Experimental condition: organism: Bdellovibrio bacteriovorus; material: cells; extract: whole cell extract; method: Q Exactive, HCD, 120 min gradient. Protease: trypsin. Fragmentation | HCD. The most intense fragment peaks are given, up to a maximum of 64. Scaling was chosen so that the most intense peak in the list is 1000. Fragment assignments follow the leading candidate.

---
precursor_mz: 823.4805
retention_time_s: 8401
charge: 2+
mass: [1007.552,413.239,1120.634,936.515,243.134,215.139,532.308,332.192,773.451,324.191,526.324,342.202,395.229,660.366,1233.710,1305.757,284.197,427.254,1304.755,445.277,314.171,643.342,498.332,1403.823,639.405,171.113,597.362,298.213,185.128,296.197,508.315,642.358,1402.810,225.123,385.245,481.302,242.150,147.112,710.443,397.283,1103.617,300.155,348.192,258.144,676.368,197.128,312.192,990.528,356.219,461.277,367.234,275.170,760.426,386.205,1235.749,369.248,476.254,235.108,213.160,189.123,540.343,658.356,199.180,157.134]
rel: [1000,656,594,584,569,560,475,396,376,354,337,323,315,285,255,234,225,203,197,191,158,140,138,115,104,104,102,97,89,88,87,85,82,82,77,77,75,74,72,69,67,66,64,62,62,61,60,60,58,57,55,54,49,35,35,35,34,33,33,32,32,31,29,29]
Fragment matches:
147.11,y1
275.17,y2
332.19,y3
445.28,y4
532.31,y5
660.37,y6
773.45,y7
936.52,y8
1007.55,y9
1120.63,y10
1233.71,y11
1304.76,y12
1403.82,y13
243.13,b2
342.20,b3
413.24,b4
526.32,b5
639.41,b6
710.44,b7
258.14,y2-NH3
642.36,y6-H2O
643.34,y6-NH3
990.53,y9-NH3
1103.62,y10-NH3
225.12,b2-H2O
324.19,b3-H2O
395.23,b4-H2O
508.32,b5-H2O
215.14,a2
385.25,a4
498.33,a5
157.13,internal AL-CO
171.11,internal VA
185.13,internal AL
213.16,internal IV
235.11,internal AY
242.15,internal LQ
284.20,internal IVA
298.21,internal ALI
348.19,internal IAY
369.25,internal ALIA
386.21,internal QSLG
397.28,internal IVAL
461.28,internal LIAY
1305.76,y12 iso1
Best hit: EIVALIAYLQSLGQK
Match confidence: 0.99
Modified residues: none
Calculated monoisotopic mass: 1644.9451 Da
Precursor error: +0.8 ppm
Intensity explained: 88%
Backbone bonds with an ion: 13 of 14
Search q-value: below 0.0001
Observed mass: 1644.946 Da